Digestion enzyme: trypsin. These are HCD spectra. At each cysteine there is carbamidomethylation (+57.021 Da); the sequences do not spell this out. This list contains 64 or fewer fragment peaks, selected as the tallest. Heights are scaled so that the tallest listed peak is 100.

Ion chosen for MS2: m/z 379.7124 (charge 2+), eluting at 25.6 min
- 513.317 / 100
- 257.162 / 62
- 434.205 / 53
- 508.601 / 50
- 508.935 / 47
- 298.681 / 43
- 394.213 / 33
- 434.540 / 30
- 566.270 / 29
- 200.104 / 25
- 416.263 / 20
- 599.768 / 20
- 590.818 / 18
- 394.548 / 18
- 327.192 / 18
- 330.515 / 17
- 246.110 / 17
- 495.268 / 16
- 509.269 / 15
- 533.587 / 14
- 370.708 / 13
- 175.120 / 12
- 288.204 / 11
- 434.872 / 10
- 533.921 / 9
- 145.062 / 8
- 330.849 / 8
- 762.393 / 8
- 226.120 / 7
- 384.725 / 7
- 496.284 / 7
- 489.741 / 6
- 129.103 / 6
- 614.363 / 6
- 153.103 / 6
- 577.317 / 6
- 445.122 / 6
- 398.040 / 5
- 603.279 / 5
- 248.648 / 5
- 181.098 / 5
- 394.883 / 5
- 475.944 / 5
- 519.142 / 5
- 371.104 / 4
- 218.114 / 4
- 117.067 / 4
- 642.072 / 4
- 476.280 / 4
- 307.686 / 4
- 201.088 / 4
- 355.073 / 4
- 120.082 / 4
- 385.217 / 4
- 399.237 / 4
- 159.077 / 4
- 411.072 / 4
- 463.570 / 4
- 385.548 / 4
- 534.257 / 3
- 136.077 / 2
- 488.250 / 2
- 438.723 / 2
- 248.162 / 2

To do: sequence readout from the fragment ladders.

The precursor at m/z 379.7124, charge 2+, has a neutral mass of 757.410 Da.

y ladder, starting at 19.018 for water plus a proton, read from the C-terminus:
y1 175.120: +156.102 = R
y2 288.204: +113.084 = L/I
y3 416.263: +128.059 = Q
y4 513.317: +97.054 = P
y5 614.363: +101.046 = T
What is left from the last y ion to MH+: 144.05 = a mass that would fit G + S

b-ion series, N-terminus onward, starting at 1.007 (a proton):
b2 145.062: +144.055 = a mass that would fit G + S
b3 246.110: +101.048 = T

From these steps alone: <gap 144.055>TPQLR. Read L as L or I.

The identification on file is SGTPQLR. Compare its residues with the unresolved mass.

SG weighs 144.053, for the gap of 144.055.
The peptide's calculated mass is 757.408 Da.

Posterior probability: 95%
Peak assignments:
ion	m/z
a2	117.07
b2	145.06
y1	175.12
a3	218.11
b3	246.11
y4-NH3++	248.65
y4++	257.16
y2	288.20
y5-H2O++	298.68
y5++	307.69
y6-H2O++	327.19
p-H2O++	370.71
y3-NH3	399.24
y3	416.26
y4	513.32
y5	614.36